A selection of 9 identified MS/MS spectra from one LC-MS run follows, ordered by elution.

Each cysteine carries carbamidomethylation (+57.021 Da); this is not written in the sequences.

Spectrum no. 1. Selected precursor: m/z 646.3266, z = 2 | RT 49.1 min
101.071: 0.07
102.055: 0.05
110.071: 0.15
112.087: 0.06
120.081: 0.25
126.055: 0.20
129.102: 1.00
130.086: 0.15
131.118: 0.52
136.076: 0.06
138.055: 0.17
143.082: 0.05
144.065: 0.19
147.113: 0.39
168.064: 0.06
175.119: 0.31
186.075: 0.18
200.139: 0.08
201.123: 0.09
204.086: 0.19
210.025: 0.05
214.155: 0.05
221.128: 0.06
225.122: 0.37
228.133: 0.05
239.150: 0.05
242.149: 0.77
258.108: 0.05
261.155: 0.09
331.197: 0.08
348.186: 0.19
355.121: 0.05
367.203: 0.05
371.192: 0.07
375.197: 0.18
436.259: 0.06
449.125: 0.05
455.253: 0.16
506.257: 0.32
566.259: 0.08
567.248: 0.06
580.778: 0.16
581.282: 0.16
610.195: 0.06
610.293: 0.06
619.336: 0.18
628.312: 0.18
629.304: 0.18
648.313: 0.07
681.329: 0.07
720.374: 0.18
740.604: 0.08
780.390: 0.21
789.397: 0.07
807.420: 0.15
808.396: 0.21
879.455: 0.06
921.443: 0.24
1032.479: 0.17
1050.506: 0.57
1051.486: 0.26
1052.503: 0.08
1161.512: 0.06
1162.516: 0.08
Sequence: LQENSTLSASNK, probability 0.99
Explained intensity: 45%
Backbone bonds with an ion: 8 of 11
Precursor neutral mass: 1290.639 Da
Identified fragments:
101.071: 0.07 = imm Q
102.055: 0.05 = imm E
110.071: 0.15 = none
112.087: 0.06 = none
120.081: 0.25 = none
126.055: 0.20 = none
129.102: 1.00 = y1-18
130.086: 0.15 = y1-17
131.118: 0.52 = none
136.076: 0.06 = none
138.055: 0.17 = none
143.082: 0.05 = none
144.065: 0.19 = none
147.113: 0.39 = y1
168.064: 0.06 = none
175.119: 0.31 = none
186.075: 0.18 = none
200.139: 0.08 = none
201.123: 0.09 = none
204.086: 0.19 = none
210.025: 0.05 = none
214.155: 0.05 = a2
221.128: 0.06 = none
225.122: 0.37 = b2-17
228.133: 0.05 = none
239.150: 0.05 = none
242.149: 0.77 = b2
258.108: 0.05 = none
261.155: 0.09 = y2
331.197: 0.08 = none
348.186: 0.19 = y3
355.121: 0.05 = none
367.203: 0.05 = none
371.192: 0.07 = b3
375.197: 0.18 = none
436.259: 0.06 = none
449.125: 0.05 = none
455.253: 0.16 = none
506.257: 0.32 = y5
566.259: 0.08 = none
567.248: 0.06 = none
580.778: 0.16 = y11-18^2
581.282: 0.16 = y11-18^2+i
610.195: 0.06 = none
610.293: 0.06 = none
619.336: 0.18 = y6
628.312: 0.18 = none
629.304: 0.18 = none
648.313: 0.07 = none
681.329: 0.07 = none
720.374: 0.18 = none
740.604: 0.08 = none
780.390: 0.21 = none
789.397: 0.07 = none
807.420: 0.15 = y8
808.396: 0.21 = none
879.455: 0.06 = none
921.443: 0.24 = none
1032.479: 0.17 = none
1050.506: 0.57 = y10
1051.486: 0.26 = none
1052.503: 0.08 = none
1161.512: 0.06 = none
1162.516: 0.08 = none

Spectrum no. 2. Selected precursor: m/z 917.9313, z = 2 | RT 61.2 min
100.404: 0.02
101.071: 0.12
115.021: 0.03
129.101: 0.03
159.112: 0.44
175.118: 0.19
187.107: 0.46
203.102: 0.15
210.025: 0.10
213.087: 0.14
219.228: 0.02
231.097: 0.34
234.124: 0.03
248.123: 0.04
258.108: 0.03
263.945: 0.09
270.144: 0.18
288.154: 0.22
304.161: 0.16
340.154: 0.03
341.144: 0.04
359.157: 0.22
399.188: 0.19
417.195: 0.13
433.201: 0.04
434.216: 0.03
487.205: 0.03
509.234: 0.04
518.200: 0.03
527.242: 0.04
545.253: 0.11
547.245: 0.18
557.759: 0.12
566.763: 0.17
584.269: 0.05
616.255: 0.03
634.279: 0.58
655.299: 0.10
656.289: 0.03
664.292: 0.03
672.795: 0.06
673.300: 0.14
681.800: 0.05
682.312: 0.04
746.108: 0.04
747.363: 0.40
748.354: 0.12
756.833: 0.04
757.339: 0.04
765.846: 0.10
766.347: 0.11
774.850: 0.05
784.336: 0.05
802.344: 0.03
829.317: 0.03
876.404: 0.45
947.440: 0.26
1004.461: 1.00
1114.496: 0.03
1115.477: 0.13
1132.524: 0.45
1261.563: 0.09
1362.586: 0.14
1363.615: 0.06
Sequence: [+43.0058]-MKAVTEQGAELSNEER, probability 0.98
Explained intensity: 62%
Backbone bonds with an ion: 12 of 15
Precursor neutral mass: 1833.848 Da
Identified fragments:
100.404: 0.02 = none
101.071: 0.12 = imm Q
115.021: 0.03 = none
129.101: 0.03 = none
159.112: 0.44 = none
175.118: 0.19 = y1
187.107: 0.46 = none
203.102: 0.15 = internal TE-28
210.025: 0.10 = none
213.087: 0.14 = internal TE-18
219.228: 0.02 = none
231.097: 0.34 = internal TE
234.124: 0.03 = none
248.123: 0.04 = none
258.108: 0.03 = internal EQ
263.945: 0.09 = none
270.144: 0.18 = none
288.154: 0.22 = none
304.161: 0.16 = y2
340.154: 0.03 = none
341.144: 0.04 = internal TEQ-18
359.157: 0.22 = internal TEQ
399.188: 0.19 = none
417.195: 0.13 = none
433.201: 0.04 = y3
434.216: 0.03 = none
487.205: 0.03 = none
509.234: 0.04 = none
518.200: 0.03 = none
527.242: 0.04 = none
545.253: 0.11 = none
547.245: 0.18 = y4
557.759: 0.12 = y10-18^2
566.763: 0.17 = y10^2
584.269: 0.05 = none
616.255: 0.03 = none
634.279: 0.58 = y5
655.299: 0.10 = none
656.289: 0.03 = none
664.292: 0.03 = none
672.795: 0.06 = y12-18^2
673.300: 0.14 = y12-17^2
681.800: 0.05 = y12^2
682.312: 0.04 = none
746.108: 0.04 = none
747.363: 0.40 = y6
748.354: 0.12 = none
756.833: 0.04 = none
757.339: 0.04 = none
765.846: 0.10 = none
766.347: 0.11 = b14^2
774.850: 0.05 = none
784.336: 0.05 = none
802.344: 0.03 = none
829.317: 0.03 = none
876.404: 0.45 = y7
947.440: 0.26 = y8
1004.461: 1.00 = y9
1114.496: 0.03 = y10-18
1115.477: 0.13 = none
1132.524: 0.45 = y10
1261.563: 0.09 = y11
1362.586: 0.14 = none
1363.615: 0.06 = none

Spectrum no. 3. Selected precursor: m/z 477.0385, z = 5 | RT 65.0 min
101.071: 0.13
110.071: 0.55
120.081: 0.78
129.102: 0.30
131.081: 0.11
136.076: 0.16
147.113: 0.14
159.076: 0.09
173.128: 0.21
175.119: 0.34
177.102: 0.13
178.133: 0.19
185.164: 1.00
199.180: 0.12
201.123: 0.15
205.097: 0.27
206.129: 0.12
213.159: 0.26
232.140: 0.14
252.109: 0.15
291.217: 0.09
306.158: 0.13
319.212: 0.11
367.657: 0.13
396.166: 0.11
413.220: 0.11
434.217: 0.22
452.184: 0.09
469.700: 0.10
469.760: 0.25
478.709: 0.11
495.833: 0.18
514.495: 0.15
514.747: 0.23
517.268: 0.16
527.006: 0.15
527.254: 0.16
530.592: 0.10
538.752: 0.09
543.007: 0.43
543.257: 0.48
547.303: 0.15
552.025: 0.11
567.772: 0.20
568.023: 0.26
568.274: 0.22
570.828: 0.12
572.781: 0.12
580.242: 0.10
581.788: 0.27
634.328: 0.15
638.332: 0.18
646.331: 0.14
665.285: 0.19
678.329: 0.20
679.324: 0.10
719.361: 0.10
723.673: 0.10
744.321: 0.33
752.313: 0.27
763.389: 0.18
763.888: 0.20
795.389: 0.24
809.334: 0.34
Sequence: IVGGHEAQPHSRPYM[+15.9949]ASLQMR, probability 0.90
Explained intensity: 33%
Backbone bonds with an ion: 8 of 20
Precursor neutral mass: 2380.156 Da
Identified fragments:
101.071: 0.13 = imm Q
110.071: 0.55 = imm H
120.081: 0.78 = none
129.102: 0.30 = none
131.081: 0.11 = none
136.076: 0.16 = imm Y
147.113: 0.14 = none
159.076: 0.09 = none
173.128: 0.21 = none
175.119: 0.34 = y1
177.102: 0.13 = none
178.133: 0.19 = none
185.164: 1.00 = a2
199.180: 0.12 = none
201.123: 0.15 = none
205.097: 0.27 = none
206.129: 0.12 = none
213.159: 0.26 = b2
232.140: 0.14 = none
252.109: 0.15 = internal GGH
291.217: 0.09 = none
306.158: 0.13 = y2
319.212: 0.11 = none
367.657: 0.13 = none
396.166: 0.11 = none
413.220: 0.11 = none
434.217: 0.22 = y3
452.184: 0.09 = none
469.700: 0.10 = none
469.760: 0.25 = none
478.709: 0.11 = none
495.833: 0.18 = none
514.495: 0.15 = none
514.747: 0.23 = none
517.268: 0.16 = none
527.006: 0.15 = none
527.254: 0.16 = none
530.592: 0.10 = y13^3
538.752: 0.09 = none
543.007: 0.43 = none
543.257: 0.48 = none
547.303: 0.15 = y4
552.025: 0.11 = none
567.772: 0.20 = none
568.023: 0.26 = none
568.274: 0.22 = none
570.828: 0.12 = none
572.781: 0.12 = none
580.242: 0.10 = none
581.788: 0.27 = none
634.328: 0.15 = y5
638.332: 0.18 = none
646.331: 0.14 = b7-18
665.285: 0.19 = none
678.329: 0.20 = y11^2
679.324: 0.10 = none
719.361: 0.10 = none
723.673: 0.10 = y19^3
744.321: 0.33 = none
752.313: 0.27 = none
763.389: 0.18 = y13-64^2
763.888: 0.20 = y13-64^2+i
795.389: 0.24 = y13^2
809.334: 0.34 = none

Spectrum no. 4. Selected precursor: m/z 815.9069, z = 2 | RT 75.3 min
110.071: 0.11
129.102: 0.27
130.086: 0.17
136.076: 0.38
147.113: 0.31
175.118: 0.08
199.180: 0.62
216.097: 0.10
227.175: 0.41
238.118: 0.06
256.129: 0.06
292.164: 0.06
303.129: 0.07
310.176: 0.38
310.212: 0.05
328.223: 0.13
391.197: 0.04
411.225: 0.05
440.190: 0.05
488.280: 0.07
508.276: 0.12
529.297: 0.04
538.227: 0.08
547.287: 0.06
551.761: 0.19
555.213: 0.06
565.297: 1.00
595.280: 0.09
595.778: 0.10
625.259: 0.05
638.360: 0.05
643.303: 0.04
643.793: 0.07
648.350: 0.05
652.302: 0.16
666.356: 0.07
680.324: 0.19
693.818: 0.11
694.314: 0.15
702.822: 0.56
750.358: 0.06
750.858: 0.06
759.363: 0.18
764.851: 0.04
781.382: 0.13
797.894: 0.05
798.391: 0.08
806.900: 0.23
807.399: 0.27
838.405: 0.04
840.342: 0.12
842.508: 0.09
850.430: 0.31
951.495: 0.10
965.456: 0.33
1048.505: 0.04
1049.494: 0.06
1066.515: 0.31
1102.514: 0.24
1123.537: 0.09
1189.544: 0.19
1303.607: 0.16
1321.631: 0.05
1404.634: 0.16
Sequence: LLTNSHDGLDGPTYK, probability 0.99
Explained intensity: 90%
Backbone bonds with an ion: 14 of 14
Precursor neutral mass: 1629.799 Da
Identified fragments:
110.071: 0.11 = imm H
129.102: 0.27 = y1-18
130.086: 0.17 = y1-17
136.076: 0.38 = imm Y
147.113: 0.31 = y1
175.118: 0.08 = none
199.180: 0.62 = a2
216.097: 0.10 = internal TN
227.175: 0.41 = b2
238.118: 0.06 = internal GPT-18
256.129: 0.06 = internal GPT
292.164: 0.06 = y2-18
303.129: 0.07 = internal TNS
310.176: 0.38 = y2
310.212: 0.05 = b3-18
328.223: 0.13 = b3
391.197: 0.04 = b7^2
411.225: 0.05 = y3
440.190: 0.05 = internal TNSH
488.280: 0.07 = none
508.276: 0.12 = y4
529.297: 0.04 = b5
538.227: 0.08 = none
547.287: 0.06 = y5-18
551.761: 0.19 = y10^2
555.213: 0.06 = none
565.297: 1.00 = y5
595.280: 0.09 = y11^2
595.778: 0.10 = y11^2+i
625.259: 0.05 = none
638.360: 0.05 = a6
643.303: 0.04 = none
643.793: 0.07 = none
648.350: 0.05 = b6-18
652.302: 0.16 = y12^2
666.356: 0.07 = b6
680.324: 0.19 = y6
693.818: 0.11 = y13-18^2
694.314: 0.15 = y13-17^2
702.822: 0.56 = y13^2
750.358: 0.06 = y14-18^2
750.858: 0.06 = y14-17^2
759.363: 0.18 = y14^2
764.851: 0.04 = none
781.382: 0.13 = b7
797.894: 0.05 = none
798.391: 0.08 = none
806.900: 0.23 = precursor-18^2
807.399: 0.27 = precursor-17^2
838.405: 0.04 = b8
840.342: 0.12 = none
842.508: 0.09 = none
850.430: 0.31 = y8
951.495: 0.10 = b9
965.456: 0.33 = y9
1048.505: 0.04 = b10-18
1049.494: 0.06 = b10-17
1066.515: 0.31 = b10
1102.514: 0.24 = y10
1123.537: 0.09 = b11
1189.544: 0.19 = y11
1303.607: 0.16 = none
1321.631: 0.05 = b13
1404.634: 0.16 = y13

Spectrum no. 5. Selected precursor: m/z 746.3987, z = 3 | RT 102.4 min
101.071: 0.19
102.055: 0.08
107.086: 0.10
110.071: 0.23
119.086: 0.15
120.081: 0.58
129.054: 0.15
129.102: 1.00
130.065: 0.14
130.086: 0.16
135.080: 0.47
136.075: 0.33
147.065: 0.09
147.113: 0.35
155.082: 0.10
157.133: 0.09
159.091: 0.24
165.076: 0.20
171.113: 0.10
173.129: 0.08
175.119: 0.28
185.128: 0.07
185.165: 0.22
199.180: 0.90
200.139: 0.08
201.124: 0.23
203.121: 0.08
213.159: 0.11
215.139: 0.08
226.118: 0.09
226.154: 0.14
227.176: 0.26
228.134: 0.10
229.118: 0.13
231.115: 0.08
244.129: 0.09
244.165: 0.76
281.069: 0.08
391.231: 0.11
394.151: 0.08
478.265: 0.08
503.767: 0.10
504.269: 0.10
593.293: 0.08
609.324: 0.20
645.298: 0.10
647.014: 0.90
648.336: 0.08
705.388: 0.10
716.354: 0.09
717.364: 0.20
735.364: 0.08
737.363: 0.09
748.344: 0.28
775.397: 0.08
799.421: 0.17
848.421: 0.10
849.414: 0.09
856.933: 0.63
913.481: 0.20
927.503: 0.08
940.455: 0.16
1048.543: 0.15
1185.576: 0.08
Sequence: [+43.0058]-VRIIDKNGIHDLDNISFPK, probability 0.90
Explained intensity: 45%
Backbone bonds with an ion: 12 of 18
Precursor neutral mass: 2236.174 Da
Identified fragments:
101.071: 0.19 = none
102.055: 0.08 = none
107.086: 0.10 = none
110.071: 0.23 = imm H
119.086: 0.15 = none
120.081: 0.58 = imm F
129.054: 0.15 = none
129.102: 1.00 = y1-18
130.065: 0.14 = none
130.086: 0.16 = y1-17
135.080: 0.47 = none
136.075: 0.33 = none
147.065: 0.09 = none
147.113: 0.35 = y1
155.082: 0.10 = none
157.133: 0.09 = none
159.091: 0.24 = none
165.076: 0.20 = none
171.113: 0.10 = none
173.129: 0.08 = none
175.119: 0.28 = none
185.128: 0.07 = none
185.165: 0.22 = none
199.180: 0.90 = none
200.139: 0.08 = none
201.124: 0.23 = none
203.121: 0.08 = none
213.159: 0.11 = none
215.139: 0.08 = none
226.118: 0.09 = none
226.154: 0.14 = y2-18
227.176: 0.26 = none
228.134: 0.10 = none
229.118: 0.13 = none
231.115: 0.08 = none
244.129: 0.09 = none
244.165: 0.76 = y2
281.069: 0.08 = none
391.231: 0.11 = y3
394.151: 0.08 = none
478.265: 0.08 = y4
503.767: 0.10 = none
504.269: 0.10 = none
593.293: 0.08 = y10^2
609.324: 0.20 = none
645.298: 0.10 = none
647.014: 0.90 = y17^3
648.336: 0.08 = none
705.388: 0.10 = y6
716.354: 0.09 = none
717.364: 0.20 = none
735.364: 0.08 = y13^2
737.363: 0.09 = none
748.344: 0.28 = none
775.397: 0.08 = none
799.421: 0.17 = y14^2
848.421: 0.10 = y15-17^2
849.414: 0.09 = none
856.933: 0.63 = y15^2
913.481: 0.20 = y16^2
927.503: 0.08 = none
940.455: 0.16 = none
1048.543: 0.15 = y9
1185.576: 0.08 = y10

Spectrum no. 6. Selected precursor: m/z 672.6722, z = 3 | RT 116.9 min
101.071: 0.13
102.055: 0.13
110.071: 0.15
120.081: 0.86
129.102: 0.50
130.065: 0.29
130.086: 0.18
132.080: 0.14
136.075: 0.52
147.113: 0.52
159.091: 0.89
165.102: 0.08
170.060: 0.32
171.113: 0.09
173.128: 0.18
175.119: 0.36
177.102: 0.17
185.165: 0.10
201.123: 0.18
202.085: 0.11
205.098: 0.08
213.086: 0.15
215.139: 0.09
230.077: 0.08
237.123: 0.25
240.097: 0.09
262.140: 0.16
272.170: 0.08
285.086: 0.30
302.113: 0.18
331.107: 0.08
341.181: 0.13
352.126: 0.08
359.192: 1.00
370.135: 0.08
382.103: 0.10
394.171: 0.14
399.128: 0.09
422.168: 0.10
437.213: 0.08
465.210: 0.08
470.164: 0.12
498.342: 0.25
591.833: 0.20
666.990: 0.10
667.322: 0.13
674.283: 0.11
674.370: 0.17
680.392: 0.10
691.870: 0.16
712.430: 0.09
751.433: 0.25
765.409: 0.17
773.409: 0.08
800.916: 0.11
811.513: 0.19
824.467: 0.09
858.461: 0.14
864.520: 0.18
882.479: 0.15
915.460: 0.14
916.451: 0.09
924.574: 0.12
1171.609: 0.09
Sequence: WDNAFAEPGRVPFAVPDK, probability 0.99
Explained intensity: 48%
Backbone bonds with an ion: 8 of 17
Precursor neutral mass: 2014.995 Da
Identified fragments:
101.071: 0.13 = none
102.055: 0.13 = imm E
110.071: 0.15 = none
120.081: 0.86 = imm F
129.102: 0.50 = y1-18
130.065: 0.29 = none
130.086: 0.18 = y1-17
132.080: 0.14 = none
136.075: 0.52 = none
147.113: 0.52 = y1
159.091: 0.89 = imm W
165.102: 0.08 = none
170.060: 0.32 = none
171.113: 0.09 = internal AV
173.128: 0.18 = none
175.119: 0.36 = none
177.102: 0.17 = none
185.165: 0.10 = none
201.123: 0.18 = none
202.085: 0.11 = none
205.098: 0.08 = none
213.086: 0.15 = internal PD
215.139: 0.09 = none
230.077: 0.08 = internal DN
237.123: 0.25 = none
240.097: 0.09 = none
262.140: 0.16 = y2
272.170: 0.08 = none
285.086: 0.30 = none
302.113: 0.18 = b2
331.107: 0.08 = none
341.181: 0.13 = y3-18
352.126: 0.08 = none
359.192: 1.00 = y3
370.135: 0.08 = none
382.103: 0.10 = none
394.171: 0.14 = none
399.128: 0.09 = b3-17
422.168: 0.10 = none
437.213: 0.08 = none
465.210: 0.08 = none
470.164: 0.12 = b4-17
498.342: 0.25 = none
591.833: 0.20 = y11^2
666.990: 0.10 = precursor-17^3
667.322: 0.13 = precursor-17^3+i
674.283: 0.11 = none
674.370: 0.17 = none
680.392: 0.10 = none
691.870: 0.16 = y13^2
712.430: 0.09 = none
751.433: 0.25 = none
765.409: 0.17 = y14^2
773.409: 0.08 = none
800.916: 0.11 = none
811.513: 0.19 = none
824.467: 0.09 = none
858.461: 0.14 = none
864.520: 0.18 = none
882.479: 0.15 = none
915.460: 0.14 = y17^2
916.451: 0.09 = none
924.574: 0.12 = none
1171.609: 0.09 = none

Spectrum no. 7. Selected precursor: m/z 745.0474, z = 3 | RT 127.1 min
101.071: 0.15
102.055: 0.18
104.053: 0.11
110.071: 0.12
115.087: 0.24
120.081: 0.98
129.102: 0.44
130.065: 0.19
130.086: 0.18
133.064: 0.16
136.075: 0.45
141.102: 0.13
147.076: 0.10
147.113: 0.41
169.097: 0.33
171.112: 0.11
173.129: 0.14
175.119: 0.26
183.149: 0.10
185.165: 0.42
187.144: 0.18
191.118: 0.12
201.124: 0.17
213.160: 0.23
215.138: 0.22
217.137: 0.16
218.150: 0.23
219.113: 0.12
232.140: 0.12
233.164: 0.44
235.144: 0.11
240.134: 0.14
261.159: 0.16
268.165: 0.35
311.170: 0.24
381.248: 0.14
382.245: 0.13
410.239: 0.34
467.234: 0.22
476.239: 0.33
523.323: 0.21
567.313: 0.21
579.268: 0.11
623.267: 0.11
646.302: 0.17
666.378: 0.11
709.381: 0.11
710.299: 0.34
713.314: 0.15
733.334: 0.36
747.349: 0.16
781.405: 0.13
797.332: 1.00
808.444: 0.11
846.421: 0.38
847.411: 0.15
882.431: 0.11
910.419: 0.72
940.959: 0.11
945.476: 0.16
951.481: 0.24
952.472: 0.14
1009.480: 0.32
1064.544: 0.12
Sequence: AAPAVLGEVDTSLVLSSM[+15.9949]EEAK, probability 0.99
Explained intensity: 51%
Backbone bonds with an ion: 14 of 21
Precursor neutral mass: 2232.120 Da
Identified fragments:
101.071: 0.15 = none
102.055: 0.18 = imm E
104.053: 0.11 = imm M
110.071: 0.12 = none
115.087: 0.24 = a2
120.081: 0.98 = none
129.102: 0.44 = y1-18
130.065: 0.19 = none
130.086: 0.18 = y1-17
133.064: 0.16 = none
136.075: 0.45 = none
141.102: 0.13 = none
147.076: 0.10 = none
147.113: 0.41 = y1
169.097: 0.33 = none
171.112: 0.11 = none
173.129: 0.14 = none
175.119: 0.26 = none
183.149: 0.10 = none
185.165: 0.42 = none
187.144: 0.18 = none
191.118: 0.12 = none
201.124: 0.17 = y2-17
213.160: 0.23 = none
215.138: 0.22 = none
217.137: 0.16 = none
218.150: 0.23 = y2
219.113: 0.12 = none
232.140: 0.12 = none
233.164: 0.44 = none
235.144: 0.11 = none
240.134: 0.14 = b3
261.159: 0.16 = none
268.165: 0.35 = internal PAV
311.170: 0.24 = b4
381.248: 0.14 = internal PAVL
382.245: 0.13 = a5
410.239: 0.34 = b5
467.234: 0.22 = none
476.239: 0.33 = y4
523.323: 0.21 = b6
567.313: 0.21 = internal PAVLGE
579.268: 0.11 = none
623.267: 0.11 = y5
646.302: 0.17 = y6-64
666.378: 0.11 = none
709.381: 0.11 = b8
710.299: 0.34 = y6
713.314: 0.15 = none
733.334: 0.36 = y7-64
747.349: 0.16 = none
781.405: 0.13 = none
797.332: 1.00 = y7
808.444: 0.11 = b9
846.421: 0.38 = y8-64
847.411: 0.15 = none
882.431: 0.11 = none
910.419: 0.72 = y8
940.959: 0.11 = none
945.476: 0.16 = none
951.481: 0.24 = none
952.472: 0.14 = none
1009.480: 0.32 = y9
1064.544: 0.12 = none

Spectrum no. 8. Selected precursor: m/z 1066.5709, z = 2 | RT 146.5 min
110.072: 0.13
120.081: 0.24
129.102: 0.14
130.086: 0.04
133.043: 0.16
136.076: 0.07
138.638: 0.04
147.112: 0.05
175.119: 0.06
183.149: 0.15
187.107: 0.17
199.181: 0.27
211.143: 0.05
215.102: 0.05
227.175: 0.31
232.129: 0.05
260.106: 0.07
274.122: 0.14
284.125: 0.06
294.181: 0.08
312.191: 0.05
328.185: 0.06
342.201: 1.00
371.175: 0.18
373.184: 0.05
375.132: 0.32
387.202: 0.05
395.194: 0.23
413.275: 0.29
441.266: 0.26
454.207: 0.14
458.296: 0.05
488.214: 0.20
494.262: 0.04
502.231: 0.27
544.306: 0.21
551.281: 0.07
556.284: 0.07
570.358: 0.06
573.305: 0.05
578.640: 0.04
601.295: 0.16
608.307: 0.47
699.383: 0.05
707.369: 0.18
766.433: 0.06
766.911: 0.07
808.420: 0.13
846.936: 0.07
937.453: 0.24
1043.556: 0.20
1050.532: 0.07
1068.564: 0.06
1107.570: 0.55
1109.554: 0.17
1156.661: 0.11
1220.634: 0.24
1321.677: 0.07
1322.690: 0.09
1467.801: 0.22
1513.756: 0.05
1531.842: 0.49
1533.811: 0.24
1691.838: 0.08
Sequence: LLDVCPLTLGIETVGGVM[+15.9949]TK, probability 0.99
Explained intensity: 73%
Backbone bonds with an ion: 16 of 19
Precursor neutral mass: 2131.127 Da
Identified fragments:
110.072: 0.13 = none
120.081: 0.24 = none
129.102: 0.14 = y1-18
130.086: 0.04 = y1-17
133.043: 0.16 = imm C(cam)
136.076: 0.07 = none
138.638: 0.04 = none
147.112: 0.05 = y1
175.119: 0.06 = none
183.149: 0.15 = internal PL-28
187.107: 0.17 = internal DV-28
199.181: 0.27 = a2
211.143: 0.05 = internal PL
215.102: 0.05 = internal DV
227.175: 0.31 = b2
232.129: 0.05 = none
260.106: 0.07 = internal VC
274.122: 0.14 = none
284.125: 0.06 = none
294.181: 0.08 = internal PLT-18
312.191: 0.05 = internal PLT
328.185: 0.06 = internal LDV
342.201: 1.00 = b3
371.175: 0.18 = internal CPL
373.184: 0.05 = none
375.132: 0.32 = internal DVC
387.202: 0.05 = none
395.194: 0.23 = y3
413.275: 0.29 = a4
441.266: 0.26 = b4
454.207: 0.14 = none
458.296: 0.05 = none
488.214: 0.20 = internal LDVC
494.262: 0.04 = y4
502.231: 0.27 = none
544.306: 0.21 = y6-64
551.281: 0.07 = y5
556.284: 0.07 = none
570.358: 0.06 = none
573.305: 0.05 = a5
578.640: 0.04 = none
601.295: 0.16 = b5
608.307: 0.47 = y6
699.383: 0.05 = none
707.369: 0.18 = y7
766.433: 0.06 = y15^2
766.911: 0.07 = none
808.420: 0.13 = y8
846.936: 0.07 = none
937.453: 0.24 = y9
1043.556: 0.20 = none
1050.532: 0.07 = y10
1068.564: 0.06 = none
1107.570: 0.55 = y11
1109.554: 0.17 = none
1156.661: 0.11 = none
1220.634: 0.24 = y12
1321.677: 0.07 = y13
1322.690: 0.09 = y13+i
1467.801: 0.22 = none
1513.756: 0.05 = none
1531.842: 0.49 = y15
1533.811: 0.24 = none
1691.838: 0.08 = y16

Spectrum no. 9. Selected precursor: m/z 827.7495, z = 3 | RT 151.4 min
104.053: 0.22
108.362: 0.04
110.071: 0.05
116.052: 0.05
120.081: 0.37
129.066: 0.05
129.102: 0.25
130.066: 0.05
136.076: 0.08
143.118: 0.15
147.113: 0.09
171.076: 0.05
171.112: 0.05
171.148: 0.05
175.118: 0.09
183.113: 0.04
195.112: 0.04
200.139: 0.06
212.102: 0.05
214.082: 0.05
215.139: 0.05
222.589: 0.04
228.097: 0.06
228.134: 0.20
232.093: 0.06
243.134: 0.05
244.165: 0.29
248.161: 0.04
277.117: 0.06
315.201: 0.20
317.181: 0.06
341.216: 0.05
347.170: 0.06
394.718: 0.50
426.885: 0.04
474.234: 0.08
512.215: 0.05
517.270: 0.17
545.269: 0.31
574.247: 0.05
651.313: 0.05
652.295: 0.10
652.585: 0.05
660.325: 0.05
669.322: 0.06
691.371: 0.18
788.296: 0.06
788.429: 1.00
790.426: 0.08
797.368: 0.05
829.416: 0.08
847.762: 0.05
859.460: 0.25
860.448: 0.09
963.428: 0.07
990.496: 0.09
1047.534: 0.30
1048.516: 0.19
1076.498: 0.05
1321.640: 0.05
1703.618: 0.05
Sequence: SSGLNDLFELSTGIGMAPGGYVAPK, probability 0.99
Explained intensity: 72%
Backbone bonds with an ion: 12 of 24
Precursor neutral mass: 2480.227 Da
Identified fragments:
104.053: 0.22 = imm M
108.362: 0.04 = none
110.071: 0.05 = none
116.052: 0.05 = none
120.081: 0.37 = imm F
129.066: 0.05 = none
129.102: 0.25 = y1-18
130.066: 0.05 = none
136.076: 0.08 = imm Y
143.118: 0.15 = internal GL-28
147.113: 0.09 = y1
171.076: 0.05 = none
171.112: 0.05 = internal GL
171.148: 0.05 = none
175.118: 0.09 = none
183.113: 0.04 = none
195.112: 0.04 = none
200.139: 0.06 = internal LN-28
212.102: 0.05 = internal PGG
214.082: 0.05 = b3-18
215.139: 0.05 = internal EL-28
222.589: 0.04 = none
228.097: 0.06 = none
228.134: 0.20 = internal LN
232.093: 0.06 = b3
243.134: 0.05 = internal EL
244.165: 0.29 = y2
248.161: 0.04 = none
277.117: 0.06 = internal FE
315.201: 0.20 = y3
317.181: 0.06 = none
341.216: 0.05 = none
347.170: 0.06 = none
394.718: 0.50 = y8^2
426.885: 0.04 = none
474.234: 0.08 = internal PGGYV
512.215: 0.05 = none
517.270: 0.17 = none
545.269: 0.31 = internal PGGYVA
574.247: 0.05 = b6
651.313: 0.05 = none
652.295: 0.10 = none
652.585: 0.05 = none
660.325: 0.05 = none
669.322: 0.06 = b7-18
691.371: 0.18 = y7
788.296: 0.06 = none
788.429: 1.00 = y8
790.426: 0.08 = none
797.368: 0.05 = none
829.416: 0.08 = none
847.762: 0.05 = none
859.460: 0.25 = y9
860.448: 0.09 = none
963.428: 0.07 = b9
990.496: 0.09 = y10
1047.534: 0.30 = y11
1048.516: 0.19 = none
1076.498: 0.05 = none
1321.640: 0.05 = b13
1703.618: 0.05 = none

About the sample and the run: The sample material stems from Homo sapiens. The sample: strain: primary erythroid progenitor (CFU-E) cells; material: whole cell lysate; clinical group: healthy donor; treatment: unstimulated, growth factor deprived; method: label-free LC-MS/MS, Q Exactive. How were the ions fragmented? By HCD.